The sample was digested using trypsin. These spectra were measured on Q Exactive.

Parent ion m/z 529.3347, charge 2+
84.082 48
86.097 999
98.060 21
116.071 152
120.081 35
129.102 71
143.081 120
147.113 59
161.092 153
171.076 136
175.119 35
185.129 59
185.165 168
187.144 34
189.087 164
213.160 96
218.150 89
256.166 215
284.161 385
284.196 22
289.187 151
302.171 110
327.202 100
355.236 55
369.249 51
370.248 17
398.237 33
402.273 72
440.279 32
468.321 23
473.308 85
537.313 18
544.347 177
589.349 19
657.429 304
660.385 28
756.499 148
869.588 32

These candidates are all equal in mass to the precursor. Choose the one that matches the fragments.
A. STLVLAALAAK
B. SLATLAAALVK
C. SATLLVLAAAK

STLVLAALAAK, labeled A.

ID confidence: high, 99%
Assignments: y1 (147.11), y2 (218.15), y3 (289.19), y4 (402.27), y5 (473.31), y6 (544.35), y7 (657.43), y8 (756.50), y9 (869.59), b2 (189.09), b3 (302.17), y1-H2O (129.10), b2-H2O (171.08), b3-H2O (284.16), a2 (161.09), int(AA) (143.08), int(LA) (185.13), int(LV-CO) (185.17), int(LV) (213.16), int(LAA) (256.17), int(VLA) (284.20), int(AALA) (327.20), int(VLAA) (355.24), int(LAAL) (369.25), imm K-NH3 (84.08), imm L/I (86.10)